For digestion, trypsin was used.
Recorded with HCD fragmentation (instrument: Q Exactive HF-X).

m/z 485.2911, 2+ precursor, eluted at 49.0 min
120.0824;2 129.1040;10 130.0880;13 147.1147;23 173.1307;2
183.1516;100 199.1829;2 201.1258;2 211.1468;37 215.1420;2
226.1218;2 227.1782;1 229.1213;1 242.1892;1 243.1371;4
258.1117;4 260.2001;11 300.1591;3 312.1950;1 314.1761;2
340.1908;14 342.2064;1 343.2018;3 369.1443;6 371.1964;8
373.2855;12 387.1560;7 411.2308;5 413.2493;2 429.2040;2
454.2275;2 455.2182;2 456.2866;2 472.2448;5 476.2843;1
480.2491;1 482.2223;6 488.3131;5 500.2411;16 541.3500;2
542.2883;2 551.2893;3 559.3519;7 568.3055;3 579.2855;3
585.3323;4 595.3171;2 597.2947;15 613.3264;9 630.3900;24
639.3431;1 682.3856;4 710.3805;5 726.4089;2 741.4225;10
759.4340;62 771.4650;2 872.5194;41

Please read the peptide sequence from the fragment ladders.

Precursor m/z 485.2911 at 2+ works out to 968.568 Da neutral mass.

y series (read from the C-terminus; start 19.018, water plus a proton):
y1 147.1147: +128.0969 = K
y2 260.2001: +113.0854 = L/I
y3 373.2855: +113.0854 = L/I
y4 488.3131: +115.0276 = D
y5 559.3519: +71.0388 = A
y6 630.3900: +71.0381 = A
y7 759.4340: +129.0440 = E
y8 872.5194: +113.0854 = L/I
The whole peptide (MH+) lies 97.06 above the last y ion, matching P

b ions in order from the N-terminus, measured from a proton (1.007):
b2 211.1468: +210.1395 = a gap (could be L/I + P, in either order)
b3 340.1908: +129.0440 = E
b4 411.2308: +71.0400 = A
b? 597.2947: +186.0639 = a gap (could be W, or A + D, or E + G, in either order)
b? 710.3805: +113.0858 = L/I
Gap from the last b ion to MH+ - H2O: 241.18 = a gap (could be K + L/I, in either order)

Answer: the peptide is PLEAADLIK, with calculated mass 968.554 Da. Note that the steps do not separate L from I.

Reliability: almost certain
Fragment annotation: {"y1": 147.11, "y2": 260.20, "y3": 373.29, "y4": 488.31, "y5": 559.35, "y6": 630.39, "y7": 759.43, "y8": 872.52, "b2": 211.15, "b3": 340.19, "b4": 411.23, "b6": 597.29, "b7": 710.38, "y1-H2O": 129.10, "y1-NH3": 130.09, "y2-H2O": 242.19, "y7-H2O": 741.42, "b6-H2O": 579.29, "a2": 183.15, "a3": 312.20, "a7": 682.39, "parent-H2O++": 476.28, "LI-CO internal": 199.18, "DL-CO internal": 201.13, "LE-CO internal": 215.14, "LI internal": 227.18, "DL internal": 229.12, "LE internal": 243.14, "AAD internal": 258.11, "ADL internal": 300.16, "LEA internal": 314.18, "DLI internal": 342.21, "AADL internal": 371.20, "EAAD internal": 387.16}